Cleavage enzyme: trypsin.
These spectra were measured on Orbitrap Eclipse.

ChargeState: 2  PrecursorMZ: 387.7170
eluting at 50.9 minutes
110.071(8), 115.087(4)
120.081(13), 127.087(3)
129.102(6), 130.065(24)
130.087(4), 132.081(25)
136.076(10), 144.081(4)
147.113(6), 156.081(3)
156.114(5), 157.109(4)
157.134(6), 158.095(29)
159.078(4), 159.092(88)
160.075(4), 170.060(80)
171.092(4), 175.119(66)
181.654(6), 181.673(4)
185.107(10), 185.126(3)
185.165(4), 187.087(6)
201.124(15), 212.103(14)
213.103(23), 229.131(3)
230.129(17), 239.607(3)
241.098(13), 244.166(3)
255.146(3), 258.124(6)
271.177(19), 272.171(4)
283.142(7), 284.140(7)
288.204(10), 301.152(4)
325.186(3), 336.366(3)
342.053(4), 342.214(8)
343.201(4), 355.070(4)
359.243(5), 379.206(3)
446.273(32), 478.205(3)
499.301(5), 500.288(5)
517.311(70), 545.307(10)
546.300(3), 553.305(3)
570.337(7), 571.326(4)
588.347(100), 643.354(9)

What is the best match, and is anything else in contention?
WAASALR
Estimated probability: 0.99
Alternatives: n/a

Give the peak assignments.
157.109 -> y1-H2O, 158.095 -> y1-NH3, 159.078 -> internal AS, 159.092 -> W immonium, 175.119 -> y1, 230.129 -> a2, 258.124 -> b2, 271.177 -> y2-NH3, 288.204 -> y2, 301.152 -> internal AASA, 342.214 -> y3-NH3, 343.201 -> internal ASAL, 359.243 -> y3, 379.206 -> p-NH3++, 446.273 -> y4, 499.301 -> y5-H2O, 500.288 -> y5-NH3, 517.311 -> y5, 570.337 -> y6-H2O, 571.326 -> y6-NH3, 588.347 -> y6

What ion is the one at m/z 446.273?
It is y4 at m/z 446.273: the last 4 residues (SALR), charge 1+.

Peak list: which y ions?
y1, y2, y3, y4, y5 and y6.